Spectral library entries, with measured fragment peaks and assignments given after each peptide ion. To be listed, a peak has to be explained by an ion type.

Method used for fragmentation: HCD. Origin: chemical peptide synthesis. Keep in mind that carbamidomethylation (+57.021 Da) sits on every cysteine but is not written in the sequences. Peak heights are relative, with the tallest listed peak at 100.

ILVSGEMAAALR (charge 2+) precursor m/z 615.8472
175.119 | 8.1% = y1
199.180 | 49.6% = a2
227.175 | 100.0% = b2
326.243 | 25.1% = b3
430.280 | 12.3% = y4
501.319 | 8.3% = y5
502.760 | 69.5% = y10++
559.306 | 14.0% = y11++
606.836 | 39.2% = precursor-H2O++
632.356 | 13.8% = y6
730.377 | 9.9% = b7
818.416 | 36.3% = y8
905.450 | 83.2% = y9
1004.518 | 88.0% = y10
1117.607 | 6.8% = y11
Confidence in the match: 0.99

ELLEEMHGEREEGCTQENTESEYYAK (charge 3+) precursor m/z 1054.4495
102.055 | 13.2% = a1
110.072 | 17.7% = imm(H)
129.102 | 29.3% = y1-H2O
130.087 | 24.3% = y1-NH3
136.076 | 73.4% = imm(Y)
147.113 | 34.7% = y1
199.071 | 6.3% = internal ES-H2O
200.139 | 11.2% = y2-H2O
215.139 | 100.0% = a2
216.097 | 5.5% = internal NT
217.081 | 8.3% = internal ES
218.150 | 44.0% = y2
225.123 | 11.2% = b2-H2O
241.081 | 7.0% = internal EE-H2O
243.134 | 91.5% = b2
259.092 | 13.8% = internal EE
269.107 | 5.4% = internal MH
338.207 | 17.1% = b3-H2O
356.218 | 12.5% = b3
372.178 | 22.3% = internal LEE
380.146 | 10.6% = internal SEY
381.213 | 33.3% = y3
467.249 | 7.9% = b4-H2O
485.259 | 7.3% = b4
544.278 | 24.6% = y4
614.304 | 7.9% = b5
673.309 | 5.1% = y5
760.355 | 17.5% = y6
841.349 | 5.4% = b14-H2O++
882.414 | 6.8% = b7
889.400 | 9.5% = y7
955.904 | 6.1% = b16-H2O++
990.436 | 10.7% = y8
1029.420 | 8.0% = b17++
1086.453 | 7.6% = b18++
1140.473 | 5.6% = y19++
1140.976 | 8.9% = y19++ isotope
1192.983 | 5.4% = b20-NH3++
1301.037 | 8.1% = b22-NH3++
Confidence in the match: 0.99